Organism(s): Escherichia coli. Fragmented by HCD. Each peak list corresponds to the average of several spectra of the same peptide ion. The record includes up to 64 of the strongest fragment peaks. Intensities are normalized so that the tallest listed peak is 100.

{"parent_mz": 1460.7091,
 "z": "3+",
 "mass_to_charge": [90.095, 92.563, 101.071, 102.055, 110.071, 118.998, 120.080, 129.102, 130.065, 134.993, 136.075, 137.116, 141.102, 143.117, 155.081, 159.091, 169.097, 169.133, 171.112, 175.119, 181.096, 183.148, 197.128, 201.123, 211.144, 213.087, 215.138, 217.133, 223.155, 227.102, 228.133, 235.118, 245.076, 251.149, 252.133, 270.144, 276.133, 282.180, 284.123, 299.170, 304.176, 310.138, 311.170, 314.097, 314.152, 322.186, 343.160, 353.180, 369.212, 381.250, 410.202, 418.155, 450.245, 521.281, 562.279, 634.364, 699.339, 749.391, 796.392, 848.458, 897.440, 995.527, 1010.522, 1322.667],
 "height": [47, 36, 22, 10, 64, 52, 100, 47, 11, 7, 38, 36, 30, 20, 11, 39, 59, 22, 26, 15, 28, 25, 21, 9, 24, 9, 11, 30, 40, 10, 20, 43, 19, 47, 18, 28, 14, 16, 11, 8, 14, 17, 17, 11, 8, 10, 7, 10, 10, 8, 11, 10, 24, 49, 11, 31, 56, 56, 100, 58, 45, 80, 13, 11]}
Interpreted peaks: y(6)+ at 562.279, y(7)+ at 699.339, y(8)+ at 796.392, y(9)+ at 897.440, y(10)+ at 1010.522, b(2)+ at 251.149, b(3)+ at 322.186, b(5)+ at 450.245, b(6)+ at 521.281, b(7)+ at 634.364, b(8)+ at 749.391, b(9)+ at 848.458, b(10)+ at 995.527, b(13)+ at 1322.667, b(3)-H2O+ at 304.176, a(2)+ at 223.155, int PA-CO at 141.102, int IG-CO at 143.117, int PA at 169.097, int IG at 171.112, int PL-CO at 183.148, int LT-H2O at 197.128, int PL at 211.144, int DP at 213.087, int LT at 215.138, int EP at 227.102, int IGG at 228.133, int PH at 235.118, int PAT-H2O at 252.133, int PAT at 270.144, int PLC at 314.152, int TNSD at 418.155, Q immonium at 101.071, E immonium at 102.055, H immonium at 110.071, F immonium at 120.080
Rank 1: HLAGAAIDVFPTEPATNSDPFTSPLCEFDNVLLTPHIGGSTQ - 90%
Modifications: none
Molecular formula: C195H295N49O64S
Calculated mass: 4379.1056 Da
Intensity explained: 67%
Backbone bonds with an ion: 14 of 41
Species: Escherichia coli
Order taken from the database: H1-L2, G4-A5, P11-E13, P14-L32, I37-Q42